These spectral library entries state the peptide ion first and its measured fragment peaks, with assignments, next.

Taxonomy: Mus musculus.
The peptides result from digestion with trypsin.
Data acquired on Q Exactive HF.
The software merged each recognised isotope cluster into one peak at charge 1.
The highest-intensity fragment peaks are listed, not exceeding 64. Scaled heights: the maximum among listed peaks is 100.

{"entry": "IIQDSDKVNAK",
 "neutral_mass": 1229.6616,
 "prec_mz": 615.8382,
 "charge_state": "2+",
 "ms2": [[1004.504, 100, "y9"], [987.482, 83, "y9-NH3"], [199.181, 74, "a2"], [249.160, 69], [1032.479, 64], [1230.671, 63, "precursor"], [955.460, 46], [856.394, 31], [1109.453, 31], [732.365, 29], [277.155, 28], [171.150, 22], [1117.589, 18, "y10"], [227.176, 18, "b2"], [877.450, 15], [478.236, 14], [742.350, 13], [517.273, 13], [645.331, 12], [876.445, 11, "y8"], [493.750, 11, "y9-H2O 2+"], [730.212, 10], [175.120, 9], [559.358, 9, "y5"], [1168.259, 7], [970.637, 7], [147.113, 6, "y1"], [761.413, 6, "y7"], [946.018, 6], [668.350, 6], [959.365, 6], [802.770, 6], [646.696, 6], [516.059, 6], [938.433, 5], [543.898, 5], [351.900, 5], [420.111, 4], [244.094, 4], [182.547, 4], [168.258, 3], [180.643, 3], [183.464, 3]]}
ID confidence: confident, 99%

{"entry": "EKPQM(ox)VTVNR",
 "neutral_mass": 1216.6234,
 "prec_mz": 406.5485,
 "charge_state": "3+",
 "ms2": [[489.278, 100, "y4"], [586.331, 93], [175.119, 53, "y1"], [388.231, 52, "y3"], [812.289, 50], [565.240, 42], [147.113, 35], [501.243, 31], [793.433, 28], [376.632, 26], [149.023, 25], [169.134, 23], [181.097, 22], [208.108, 22], [209.092, 21], [240.134, 21, "b2-H2O"], [293.669, 17], [588.344, 17, "y5"], [465.246, 16, "b8 2+"], [536.239, 16], [535.235, 16], [650.319, 12], [289.162, 12, "y2"], [698.293, 12], [285.075, 11], [391.643, 11], [498.237, 11], [340.128, 11], [633.286, 11], [548.282, 10], [369.990, 10], [521.274, 10], [217.138, 9], [274.646, 9], [226.119, 8], [265.119, 8], [683.283, 8], [180.113, 7], [249.160, 7], [223.075, 7], [562.290, 6], [272.135, 6, "y2-NH3"], [319.119, 6], [476.716, 6], [373.154, 6, "int. PQM(ox)"], [223.064, 6], [729.461, 6], [569.311, 5], [244.167, 5], [158.093, 5, "y1-NH3"], [448.751, 5], [602.692, 5], [1144.417, 5], [805.054, 5], [209.102, 5], [436.197, 5], [288.203, 5], [468.286, 4], [201.123, 4], [587.400, 4], [556.710, 4], [333.349, 4], [334.129, 4], [377.126, 4]]}
ID confidence: confident, 99%

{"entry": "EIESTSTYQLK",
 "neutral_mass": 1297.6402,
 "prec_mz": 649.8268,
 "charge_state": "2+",
 "ms2": [[215.139, 100, "a2"], [927.479, 66, "y8"], [1056.523, 54, "y9"], [197.129, 49], [739.398, 43, "y6"], [1279.608, 40], [641.362, 31], [159.092, 29], [1418.744, 25], [840.445, 22, "y7"], [801.425, 18], [471.228, 17], [551.319, 15, "y4"], [243.134, 15, "b2"], [175.119, 14], [225.123, 14, "b2-H2O"], [833.775, 11], [603.837, 11], [710.878, 10], [941.449, 9], [877.452, 9], [414.481, 8], [774.885, 8], [171.076, 7], [507.734, 7], [1135.922, 7], [879.005, 7], [601.447, 7], [260.197, 7, "y2"], [354.167, 7, "b3-H2O"], [462.517, 7], [652.369, 7, "y5"], [635.366, 7], [182.296, 6], [814.632, 6], [169.097, 6], [321.266, 6], [439.750, 6], [141.102, 5], [325.826, 5], [242.150, 5, "int. QL"], [395.060, 5], [286.124, 5], [279.134, 5], [212.103, 5], [257.047, 5], [141.867, 5], [256.835, 4], [147.113, 4, "y1"], [190.530, 4], [188.619, 4], [253.802, 4], [172.629, 4], [229.799, 4], [171.112, 4], [156.590, 4], [145.332, 4]]}
ID confidence: confident, 99%

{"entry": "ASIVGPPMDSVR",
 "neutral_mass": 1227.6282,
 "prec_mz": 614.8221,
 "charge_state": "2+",
 "ms2": [[858.413, 100, "y8"], [801.392, 79, "y7"], [254.150, 32, "b3-H2O"], [957.481, 29, "y9"], [704.338, 15, "y6"], [272.160, 13, "b3"], [361.219, 8, "y3"], [175.119, 6, "y1"], [185.165, 6, "int. IV-CO"], [283.144, 6], [1227.692, 5], [919.467, 4], [201.123, 4, "int. SI"], [363.729, 4], [343.233, 3, "a4"], [311.139, 3], [820.397, 3], [627.357, 3], [855.469, 3], [339.202, 3], [691.358, 3], [400.256, 3], [229.118, 3], [297.156, 3], [515.266, 3], [606.326, 3], [841.388, 2, "y8-NH3"], [147.113, 2], [756.406, 2], [410.238, 2, "b5-H2O"], [155.081, 2, "int. GP"], [173.128, 2, "int. SI-CO"], [311.172, 2], [352.673, 2, "y6 2+"], [216.098, 2], [157.097, 1, "int. VG"], [159.076, 1, "b2"], [784.366, 1, "y7-NH3"], [199.181, 1], [620.320, 1], [371.228, 1, "b4"], [213.160, 1, "int. IV"], [329.182, 1], [739.345, 1], [300.192, 1, "int. SIV"], [383.230, 1], [429.710, 1, "y8 2+"], [996.529, 1], [1086.604, 1]]}
ID confidence: confident, 99%

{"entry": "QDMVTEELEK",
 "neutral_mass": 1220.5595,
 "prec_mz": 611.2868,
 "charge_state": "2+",
 "ms2": [[249.098, 100], [748.371, 85, "y6"], [1203.556, 83], [617.336, 77], [491.225, 74], [859.463, 63], [730.420, 62], [571.803, 57], [362.182, 52], [972.553, 37], [1220.638, 35], [221.103, 28], [516.287, 28], [847.439, 27, "y7"], [978.482, 17, "y8"], [355.068, 16], [244.092, 15, "b2"], [358.106, 14, "b3-NH3"], [1346.740, 14], [175.119, 12], [486.750, 12], [258.145, 11, "y2-H2O"], [147.113, 11, "y1"], [389.240, 10, "y3"], [604.309, 10], [518.284, 10, "y4"], [360.140, 9, "int. TEE"], [647.326, 8, "y5"], [841.453, 8], [815.322, 8, "b7-H2O"], [143.118, 8], [276.156, 8, "y2"], [226.082, 7, "b2-H2O"], [463.229, 7], [282.109, 7], [429.181, 7], [601.816, 7], [375.133, 6, "b3"], [201.123, 6], [243.134, 6], [856.490, 6], [334.187, 6], [1093.517, 5, "y9"], [928.415, 5, "b8-H2O"], [227.066, 5, "b2-NH3"], [576.313, 4], [231.098, 3], [730.362, 3, "y6-H2O"], [171.113, 3], [411.169, 3], [1057.457, 3, "b9-H2O"], [218.150, 3], [216.098, 3, "a2"], [181.061, 3], [357.123, 3, "b3-H2O"], [456.190, 3, "b4-H2O"], [459.268, 3], [203.121, 3], [491.280, 3], [402.181, 3], [203.103, 2], [215.139, 2], [629.314, 2, "y5-H2O"], [176.082, 2]]}
ID confidence: confident, 99%